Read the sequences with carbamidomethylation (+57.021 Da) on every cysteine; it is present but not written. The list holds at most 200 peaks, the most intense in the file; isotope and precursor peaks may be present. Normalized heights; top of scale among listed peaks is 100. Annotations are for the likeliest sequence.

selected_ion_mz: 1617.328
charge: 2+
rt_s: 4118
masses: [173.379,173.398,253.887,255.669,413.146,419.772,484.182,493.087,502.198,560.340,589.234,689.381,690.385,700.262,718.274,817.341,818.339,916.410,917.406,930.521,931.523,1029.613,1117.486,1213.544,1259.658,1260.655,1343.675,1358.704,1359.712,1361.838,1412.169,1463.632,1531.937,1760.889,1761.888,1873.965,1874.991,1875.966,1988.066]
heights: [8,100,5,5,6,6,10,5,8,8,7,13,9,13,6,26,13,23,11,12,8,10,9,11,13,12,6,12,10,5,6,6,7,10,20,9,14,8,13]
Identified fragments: 560.340 y6, 689.381 y7, 930.521 y10, 1029.613 y11, 1259.658 y13, 1358.704 y14, 1760.889 y18, 1873.965 y19, 1875.966 b18, 1117.486 b11-NH3, 1343.675 b13-NH3, 690.385 y7 isotope, 931.523 y10 isotope, 1260.655 y13 isotope, 1359.712 y14 isotope, 1761.888 y18 isotope
Call: CSISASEVVNSIILSDSIVDDVGAIEGSVIGK (0.90)
Formula: C137H233N35O52S; Cleavages seen: 8 of 31; Protein's organism: Ferrimicrobium acidiphilum; Measured neutral mass: 3232.641 Da; Order not fixed by the main ion series: C1-I13, S15-I18, G23-I25, G27-K32

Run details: organism=Ferrimicrobium acidiphilum DSM 19497. The sample was digested using trypsin. These are HCD spectra acquired on Orbitrap Fusion.